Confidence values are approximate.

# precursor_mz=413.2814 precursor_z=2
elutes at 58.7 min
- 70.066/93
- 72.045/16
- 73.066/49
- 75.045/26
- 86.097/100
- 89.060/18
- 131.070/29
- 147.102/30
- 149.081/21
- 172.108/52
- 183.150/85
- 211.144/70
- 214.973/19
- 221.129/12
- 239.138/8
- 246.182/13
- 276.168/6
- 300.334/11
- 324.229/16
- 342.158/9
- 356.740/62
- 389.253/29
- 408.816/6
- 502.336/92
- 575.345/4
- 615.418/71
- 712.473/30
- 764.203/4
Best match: LPLLLTR (99%)
Modified residues: none | Theoretical neutral mass: 824.5484 Da | Precursor mass error: -0.2 ppm | Cleavages seen: 5 of 6 | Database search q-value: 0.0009 | Protein's organism: Plasmodium falciparum | Precursor neutral mass: 824.548 Da | Residues whose order the peaks leave open: T6-R7
Annotation: [(70.07, "P immonium"), (86.10, "L/I immonium"), (183.15, "a2"), (211.14, "b2"), (276.17, "y2"), (324.23, "b3"), (356.74, "y6 2+"), (389.25, "y3"), (502.34, "y4"), (615.42, "y5"), (712.47, "y6")]

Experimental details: Derived from Plasmodium falciparum 3D7. Conditions of this sample: strain: 3D7. enzyme=trypsin. Acquisition: HCD on Q Exactive HF-X.